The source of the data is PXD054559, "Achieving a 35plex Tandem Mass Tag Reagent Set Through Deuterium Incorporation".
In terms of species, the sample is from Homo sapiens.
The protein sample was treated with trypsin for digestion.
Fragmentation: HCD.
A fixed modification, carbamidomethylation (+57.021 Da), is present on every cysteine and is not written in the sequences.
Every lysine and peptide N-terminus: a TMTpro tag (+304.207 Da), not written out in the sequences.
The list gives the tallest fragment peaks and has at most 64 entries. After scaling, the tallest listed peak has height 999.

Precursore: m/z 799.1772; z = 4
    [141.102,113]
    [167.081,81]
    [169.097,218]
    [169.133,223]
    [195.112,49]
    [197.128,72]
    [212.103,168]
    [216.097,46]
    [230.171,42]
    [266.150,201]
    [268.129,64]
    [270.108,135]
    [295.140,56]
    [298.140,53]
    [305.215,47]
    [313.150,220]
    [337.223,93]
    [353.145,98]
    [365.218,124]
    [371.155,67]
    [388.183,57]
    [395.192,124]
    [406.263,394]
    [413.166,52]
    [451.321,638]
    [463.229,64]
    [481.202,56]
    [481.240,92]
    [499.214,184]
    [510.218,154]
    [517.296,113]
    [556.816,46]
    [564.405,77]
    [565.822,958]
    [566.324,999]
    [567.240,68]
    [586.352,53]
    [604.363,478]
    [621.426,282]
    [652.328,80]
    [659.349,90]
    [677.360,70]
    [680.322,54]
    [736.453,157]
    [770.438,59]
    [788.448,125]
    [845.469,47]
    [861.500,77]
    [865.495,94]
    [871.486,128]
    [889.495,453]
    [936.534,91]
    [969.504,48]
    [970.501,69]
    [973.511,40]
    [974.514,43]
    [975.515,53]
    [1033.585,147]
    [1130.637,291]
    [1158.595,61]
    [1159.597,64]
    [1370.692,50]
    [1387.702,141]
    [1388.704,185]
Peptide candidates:
1) TPTPSTPGDTQPNTPAPVPPAEDGIK [99%]
Modified residues: only the fixed ones
Elemental formula: C128[13C]14H227N31[15N]4O47
Intensity explained: 88%
Species: Homo sapiens
Measured neutral mass: 3192.680 Da
Order taken from the database: P2-T3, P4-S5, P7-D9, T10-Q11, P12-V18
Marked peaks: {"451.321": "y1", "564.405": "y2", "621.426": "y3", "736.453": "y4", "865.495": "y5", "936.534": "y6", "1033.585": "y7", "517.296": "y7(2+)", "1130.637": "y8", "565.822": "y8(2+)", "406.263": "b1", "604.363": "b3", "788.448": "b5", "889.495": "b6", "1158.595": "b9", "1387.702": "b11", "556.816": "y8-H2O(2+)", "586.352": "b3-H2O", "770.438": "b5-H2O", "871.486": "b6-H2O", "861.500": "a6", "141.102": "PA-CO internal", "169.097": "PA internal", "169.133": "PV-CO internal", "195.112": "PP internal", "197.128": "PV internal", "212.103": "PN internal", "216.097": "NT internal", "266.150": "PAP internal", "270.108": "PGD internal", "295.140": "PNT-H2O internal", "298.140": "PAE internal", "313.150": "PNT internal", "365.218": "PAPV internal", "371.155": "TPGD internal", "395.192": "PPAE internal", "413.166": "PAED internal", "481.240": "PNTPA internal", "499.214": "PGDTQ internal", "510.218": "PPAED internal", "567.240": "PPAEDG internal", "305.215": "tag ion", "566.324": "y8(2+) isotope", "1159.597": "b9 isotope", "1388.704": "b11 isotope"}